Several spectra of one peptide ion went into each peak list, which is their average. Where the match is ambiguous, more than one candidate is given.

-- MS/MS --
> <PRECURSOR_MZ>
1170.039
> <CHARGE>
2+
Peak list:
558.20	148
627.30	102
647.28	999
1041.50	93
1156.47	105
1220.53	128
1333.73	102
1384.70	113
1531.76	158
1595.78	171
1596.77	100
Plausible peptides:
1) TGGLNDSVFDLDDETIPM[+15.9949]EVR - strong
Mods: oxidation on M18 | Elemental formula: C98H155N25O39S | Share of listed intensity explained: 79% | Backbone bonds with an ion: 5 of 20
Ions assigned: 558.20 -> b6, 627.30 -> b7-H2O, 647.28 -> y5, 1220.53 -> y10, 1333.73 -> y11, 1595.78 -> y13, 1596.77 -> y13 M+1

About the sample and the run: Sampled organism(s): Zea mays. MS/MS fragmentation: HCD. Fragment tolerance: 0.5 m/z.